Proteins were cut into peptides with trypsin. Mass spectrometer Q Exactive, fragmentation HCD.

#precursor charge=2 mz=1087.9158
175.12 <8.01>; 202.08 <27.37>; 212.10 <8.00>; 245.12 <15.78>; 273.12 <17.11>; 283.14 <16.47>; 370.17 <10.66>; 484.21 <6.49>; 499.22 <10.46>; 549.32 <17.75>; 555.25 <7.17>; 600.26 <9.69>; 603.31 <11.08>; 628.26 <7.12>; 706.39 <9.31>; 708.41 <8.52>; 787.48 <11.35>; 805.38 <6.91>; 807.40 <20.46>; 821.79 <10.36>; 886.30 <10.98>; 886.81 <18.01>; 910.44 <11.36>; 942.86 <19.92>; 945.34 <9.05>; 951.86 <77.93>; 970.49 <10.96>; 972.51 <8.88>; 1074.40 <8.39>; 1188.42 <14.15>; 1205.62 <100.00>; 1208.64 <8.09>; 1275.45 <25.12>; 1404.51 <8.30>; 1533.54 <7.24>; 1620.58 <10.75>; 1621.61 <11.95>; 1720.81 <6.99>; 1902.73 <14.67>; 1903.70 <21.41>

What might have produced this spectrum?
SGGAPGGASEESNEDDDSHDEL - 99%

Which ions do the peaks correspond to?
[(951.86, "y18²⁺"), (202.08, "b3"), (1275.45, "y11"), (942.86, "y18-H2O²⁺"), (273.12, "b4"), (283.14, "internal-GGAP"), (245.12, "a4"), (1902.73, "y18"), (1188.42, "y10"), (1620.58, "y14"), (370.17, "b5"), (499.22, "internal-PGGASE"), (600.26, "y5"), (945.34, "y8"), (1404.51, "y12"), (212.10, "internal-PGG"), (1533.54, "y13"), (555.25, "b8"), (484.21, "b7")]